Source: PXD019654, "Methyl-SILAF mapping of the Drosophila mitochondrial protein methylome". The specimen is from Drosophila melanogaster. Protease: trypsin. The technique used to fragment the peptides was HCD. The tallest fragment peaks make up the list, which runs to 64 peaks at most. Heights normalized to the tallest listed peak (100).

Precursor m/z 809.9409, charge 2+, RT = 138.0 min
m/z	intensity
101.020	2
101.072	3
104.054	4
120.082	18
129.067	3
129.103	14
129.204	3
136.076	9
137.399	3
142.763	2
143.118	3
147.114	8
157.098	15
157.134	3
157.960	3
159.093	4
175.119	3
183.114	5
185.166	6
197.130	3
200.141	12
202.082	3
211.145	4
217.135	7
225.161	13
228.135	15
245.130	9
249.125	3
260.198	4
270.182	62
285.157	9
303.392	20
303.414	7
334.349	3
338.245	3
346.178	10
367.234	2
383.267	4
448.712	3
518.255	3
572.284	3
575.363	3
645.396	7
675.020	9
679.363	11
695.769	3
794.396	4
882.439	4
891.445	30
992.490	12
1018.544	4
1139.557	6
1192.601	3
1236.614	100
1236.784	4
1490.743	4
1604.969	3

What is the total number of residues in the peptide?
14 residues in total.

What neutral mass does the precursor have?
1617.867 Da, found by subtracting 1.00728 from the m/z and multiplying the difference by 2.

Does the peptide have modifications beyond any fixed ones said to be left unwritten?
No modifications to list.

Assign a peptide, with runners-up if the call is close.
1) GVLLPFTPDIYRPM (prob. 99%)

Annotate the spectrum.
679.363: y5+, 794.396: y6+, 891.445: y7+, 992.490: y8+, 1139.557: y9+, 1236.614: y10+, 157.098: b2+, 270.182: b3+, 383.267: b4+, 129.103: a2+, 211.145: int LP, 217.135: int PF-CO, 245.130: int PF, 249.125: int FT, 346.178: int PFT, 104.054: imm(M), 120.082: imm(F), 136.076: imm(Y)

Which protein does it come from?
Alpha-aminoadipic semialdehyde synthase, mitochondrial (BEST:CK02318, Q6NP53), residues 932 to 945; the same sequence is also encoded elsewhere (other genes: 1).

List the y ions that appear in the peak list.
y5, y6, y7, y8, y9 and y10.